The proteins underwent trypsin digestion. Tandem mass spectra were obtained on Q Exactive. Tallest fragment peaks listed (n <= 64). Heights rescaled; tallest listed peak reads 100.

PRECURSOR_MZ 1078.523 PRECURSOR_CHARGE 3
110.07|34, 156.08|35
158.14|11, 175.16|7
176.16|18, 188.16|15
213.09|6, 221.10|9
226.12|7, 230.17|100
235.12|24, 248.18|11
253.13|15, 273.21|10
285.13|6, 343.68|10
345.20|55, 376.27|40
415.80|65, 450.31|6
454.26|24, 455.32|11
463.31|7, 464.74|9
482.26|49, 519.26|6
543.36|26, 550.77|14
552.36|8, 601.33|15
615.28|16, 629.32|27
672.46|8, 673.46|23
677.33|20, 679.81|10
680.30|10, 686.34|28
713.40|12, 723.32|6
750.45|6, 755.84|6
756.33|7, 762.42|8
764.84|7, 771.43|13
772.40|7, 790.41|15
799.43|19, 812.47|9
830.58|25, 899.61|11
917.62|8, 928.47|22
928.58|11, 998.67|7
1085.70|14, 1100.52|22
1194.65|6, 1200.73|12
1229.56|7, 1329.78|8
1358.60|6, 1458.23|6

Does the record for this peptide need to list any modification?
Yes. The peptide carries the following: a TMT 6/10/11-plex tag on the N-terminus, oxidation on M13, phosphorylation on S19, a TMT 6/10/11-plex tag on K21 and a TMT 6/10/11-plex tag on K22.

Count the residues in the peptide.
The peptide is 22 residues long.

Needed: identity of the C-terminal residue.
Lysine (K)

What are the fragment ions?
376.27 [y1], 830.58 [y3], 415.80 [y3^2+], 345.20 [b1], 482.26 [b2], 629.32 [b3], 686.34 [b4], 343.68 [b4^2+], 799.43 [b5], 928.47 [b6], 464.74 [b6^2+], 1100.52 [b8], 550.77 [b8^2+], 1229.56 [b9], 615.28 [b9^2+], 1358.60 [b10], 679.81 [b10^2+], 723.32 [b11^2+], 899.61 [y4-H3PO4], 450.31 [y4-H3PO4^2+], 998.67 [y5-H3PO4], 1085.70 [y6-H3PO4], 543.36 [y6-H3PO4^2+], 1200.73 [y7-H3PO4], 1329.78 [y8-H3PO4], 764.84 [b12-H2O^2+], 454.26 [a2], 601.33 [a3], 771.43 [a5], 285.13 [HF internal], 455.32 [PK[TMT6plex] internal], 110.07 [immonium H], 230.17 [cleaved tag], 680.30 [b10^2+ isotope]

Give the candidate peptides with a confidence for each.
[TMT6plex]-DHFGLEGDEESTM[Oxidation]LEDSVS[Phospho]PK[TMT6plex]K[TMT6plex] - fairly high

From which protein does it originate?
Talin-1 (TLN1, Q9Y490), residues 407 to 428.

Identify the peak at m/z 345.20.
At m/z 345.20 the ion is b1, which denotes the first residue (D), charge 1+.